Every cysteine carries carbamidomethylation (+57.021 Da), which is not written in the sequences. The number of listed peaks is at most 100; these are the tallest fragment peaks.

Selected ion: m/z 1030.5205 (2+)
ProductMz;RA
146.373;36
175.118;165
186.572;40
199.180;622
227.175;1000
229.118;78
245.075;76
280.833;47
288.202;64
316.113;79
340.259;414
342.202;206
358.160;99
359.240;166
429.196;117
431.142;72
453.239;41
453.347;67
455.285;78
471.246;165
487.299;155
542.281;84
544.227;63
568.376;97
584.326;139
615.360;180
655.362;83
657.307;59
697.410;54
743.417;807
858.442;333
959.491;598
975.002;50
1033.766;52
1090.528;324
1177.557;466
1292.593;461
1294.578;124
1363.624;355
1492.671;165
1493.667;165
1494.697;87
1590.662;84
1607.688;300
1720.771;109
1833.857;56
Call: IIILDEADSMTDGAQQALR
Posterior probability: 99%
Modified residues: none
Calculated mass: 2059.0256 Da
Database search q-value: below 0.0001
Neutral mass: 2059.026 Da
Explained peaks:
175.12  y1
199.18  a2
227.18  b2
229.12  int. LD
245.08  int. DE
288.20  y2
316.11  int. DEA
340.26  b3
342.20  int. ILD
358.16  int. LDE
359.24  y3
429.20  int. LDEA
431.14  int. DEAD
453.35  b4
455.29  int. IILD
471.25  y9-H2O(2+)
487.30  y4
568.38  b5
615.36  y5
697.41  b6
743.42  y7
858.44  y8
959.49  y9
1090.53  y10
1177.56  y11
1292.59  y12
1363.62  y13
1492.67  y14
1493.67  y14 iso1
1590.66  y15-NH3
1607.69  y15
1720.77  y16
1833.86  y17

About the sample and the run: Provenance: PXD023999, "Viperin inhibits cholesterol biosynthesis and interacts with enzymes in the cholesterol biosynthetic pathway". The origin of the sample is Homo sapiens. Proteins were subjected to digestion with trypsin. Fragmentation: HCD; instrument: Orbitrap Fusion.